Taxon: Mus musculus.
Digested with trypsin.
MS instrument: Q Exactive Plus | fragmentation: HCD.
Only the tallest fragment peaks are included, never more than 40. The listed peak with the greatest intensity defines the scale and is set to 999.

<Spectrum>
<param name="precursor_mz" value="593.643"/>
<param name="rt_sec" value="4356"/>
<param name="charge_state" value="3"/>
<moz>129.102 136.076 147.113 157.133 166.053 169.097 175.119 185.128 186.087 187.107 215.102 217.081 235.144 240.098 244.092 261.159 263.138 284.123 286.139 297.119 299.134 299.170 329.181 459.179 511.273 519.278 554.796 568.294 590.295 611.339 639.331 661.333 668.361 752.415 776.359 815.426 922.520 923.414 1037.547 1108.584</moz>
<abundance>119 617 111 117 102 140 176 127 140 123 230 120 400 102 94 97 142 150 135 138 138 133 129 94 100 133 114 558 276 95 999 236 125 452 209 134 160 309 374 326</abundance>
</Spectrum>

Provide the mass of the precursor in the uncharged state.
1777.907 Da. Working: subtract the proton mass 1.00728 from the m/z, then multiply by 3.

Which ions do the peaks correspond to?
- y1, 175.12
- y5, 511.27
- y6, 568.29
- y7, 639.33
- y8, 752.42
- y10, 922.52
- y11, 1037.55
- y11^2, 519.28
- y12, 1108.58
- y12^2, 554.80
- y13^2, 611.34
- b2, 215.10
- b3-18, 284.12
- a2, 187.11
- AL-28 internal, 157.13
- AL internal, 185.13
- AN internal, 186.09
- AN[Deamidated]G internal, 244.09
- N[Deamidated]GL internal, 286.14
- NAL internal, 299.17

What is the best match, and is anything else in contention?
1. VDSANALAN[Deamidated]GLIAGGHAAR (prob. 99%)